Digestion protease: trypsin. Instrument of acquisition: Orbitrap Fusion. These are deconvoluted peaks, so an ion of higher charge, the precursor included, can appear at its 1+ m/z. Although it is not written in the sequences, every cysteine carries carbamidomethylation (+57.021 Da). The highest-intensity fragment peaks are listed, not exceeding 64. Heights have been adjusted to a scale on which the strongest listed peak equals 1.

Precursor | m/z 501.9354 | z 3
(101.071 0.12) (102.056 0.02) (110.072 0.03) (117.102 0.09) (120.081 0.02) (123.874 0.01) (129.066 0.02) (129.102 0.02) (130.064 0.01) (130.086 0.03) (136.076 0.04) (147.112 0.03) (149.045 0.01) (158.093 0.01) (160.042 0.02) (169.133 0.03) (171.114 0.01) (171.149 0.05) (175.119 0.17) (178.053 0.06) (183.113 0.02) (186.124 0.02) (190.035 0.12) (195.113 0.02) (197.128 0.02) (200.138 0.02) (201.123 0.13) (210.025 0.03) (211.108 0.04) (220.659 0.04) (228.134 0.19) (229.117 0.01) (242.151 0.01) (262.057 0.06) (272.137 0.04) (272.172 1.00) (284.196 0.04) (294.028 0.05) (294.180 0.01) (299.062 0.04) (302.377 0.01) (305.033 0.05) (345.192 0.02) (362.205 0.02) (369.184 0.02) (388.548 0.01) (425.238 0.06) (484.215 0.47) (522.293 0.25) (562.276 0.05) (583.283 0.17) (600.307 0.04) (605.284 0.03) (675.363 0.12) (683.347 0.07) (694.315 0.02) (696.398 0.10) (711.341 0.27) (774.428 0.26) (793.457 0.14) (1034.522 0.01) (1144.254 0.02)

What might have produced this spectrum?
{"RDPDVQPPVLDPR": "99%"}

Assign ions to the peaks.
  101.07 Q immonium
  158.09 y1-NH3
  169.13 int. PV-CO
  175.12 y1
  195.11 int. PP
  197.13 int. PV
  200.14 int. VQ-CO
  201.12 int. LD-CO
  228.13 int. VQ
  229.12 int. LD
  272.14 b2
  272.17 y2
  294.18 int. PPV
  369.18 b3
  425.24 int. PVLD
  484.22 b4
  522.29 int. PPVLD
  583.28 b5
  683.35 a6
  694.32 b6-NH3
  696.40 y6
  711.34 b6
  793.46 y7

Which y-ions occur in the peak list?
y1, y2, y6 and y7.